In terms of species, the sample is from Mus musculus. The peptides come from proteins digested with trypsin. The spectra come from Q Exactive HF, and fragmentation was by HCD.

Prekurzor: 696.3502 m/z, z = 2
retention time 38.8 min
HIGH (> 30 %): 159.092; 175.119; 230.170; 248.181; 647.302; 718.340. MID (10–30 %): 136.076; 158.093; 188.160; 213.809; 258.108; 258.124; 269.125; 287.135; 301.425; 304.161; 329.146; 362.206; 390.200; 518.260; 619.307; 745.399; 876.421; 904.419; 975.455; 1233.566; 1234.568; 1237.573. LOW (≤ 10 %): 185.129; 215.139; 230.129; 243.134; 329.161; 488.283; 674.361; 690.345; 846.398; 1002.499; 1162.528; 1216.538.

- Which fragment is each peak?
  175.119,y1
159.092,immonium W
230.170,tag ion
718.340,b4
647.302,b3
904.419,b5
745.399,y6
390.200,b1
975.455,b6
362.206,a1
158.093,y1-NH3
258.124,int(AW)
619.307,a3
518.260,b2
329.146,int(QEA)
876.421,a5
304.161,y2
258.108,int(QE)
287.135,y2-NH3
329.161,int(AWA)
243.134,int(LE)
185.129,int(AL)
690.345,a4
1002.499,y8
488.283,y4
674.361,y5
230.129,int(AW-CO)
215.139,int(LE-CO)

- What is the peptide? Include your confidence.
  (+229.16)-C(+57.02)QEAWALER - 99%